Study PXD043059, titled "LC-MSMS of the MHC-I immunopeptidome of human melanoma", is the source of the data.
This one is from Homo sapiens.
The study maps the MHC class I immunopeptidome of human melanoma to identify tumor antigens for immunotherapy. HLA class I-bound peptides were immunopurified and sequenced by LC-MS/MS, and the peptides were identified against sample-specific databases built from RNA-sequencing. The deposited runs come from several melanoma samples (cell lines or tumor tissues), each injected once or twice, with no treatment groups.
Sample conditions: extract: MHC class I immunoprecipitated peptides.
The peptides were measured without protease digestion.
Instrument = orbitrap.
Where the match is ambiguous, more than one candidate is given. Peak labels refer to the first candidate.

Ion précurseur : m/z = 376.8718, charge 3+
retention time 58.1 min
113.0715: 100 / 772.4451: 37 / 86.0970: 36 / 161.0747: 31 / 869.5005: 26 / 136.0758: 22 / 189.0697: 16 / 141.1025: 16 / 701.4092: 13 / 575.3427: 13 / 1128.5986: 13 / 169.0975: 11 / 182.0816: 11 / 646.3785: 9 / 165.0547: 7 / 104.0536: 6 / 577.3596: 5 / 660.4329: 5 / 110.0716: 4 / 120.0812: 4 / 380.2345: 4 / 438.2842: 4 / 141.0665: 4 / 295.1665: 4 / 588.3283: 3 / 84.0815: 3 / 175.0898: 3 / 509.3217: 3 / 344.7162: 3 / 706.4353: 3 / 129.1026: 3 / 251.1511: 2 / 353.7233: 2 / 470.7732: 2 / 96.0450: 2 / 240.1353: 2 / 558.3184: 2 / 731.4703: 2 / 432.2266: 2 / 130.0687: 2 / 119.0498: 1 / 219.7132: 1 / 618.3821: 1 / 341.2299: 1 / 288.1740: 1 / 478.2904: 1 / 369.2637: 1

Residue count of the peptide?
10 amino acid residues.

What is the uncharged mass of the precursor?
The expression (m/z − 1.00728) × 3 evaluates to 1127.594 Da.

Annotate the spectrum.
86.0970 -> imm. L/I, 104.0536 -> imm. M, 110.0716 -> imm. H, 136.0758 -> imm. Y, 141.1025 -> int AP-CO, 161.0747 -> a2+, 169.0975 -> int AP, 182.0816 -> y1+, 189.0697 -> b2+, 240.1353 -> int APA, 251.1511 -> int HL, 295.1665 -> y2+, 341.2299 -> int ALR, 432.2266 -> y3+, 438.2842 -> int PALR, 470.7732 -> y8++, 478.2904 -> int ALRH, 575.3427 -> int PALRH, 588.3283 -> y4+, 701.4092 -> y5+, 772.4451 -> y6+, 869.5005 -> y7+, 1128.5986 -> precursor+

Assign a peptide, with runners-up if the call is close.
GMAPALRHLY
Probability: 99%
Not ruled out: none

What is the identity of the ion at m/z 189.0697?
The signal at m/z 189.0697 corresponds to b2+, namely the first 2 residues (GM), charge 1+.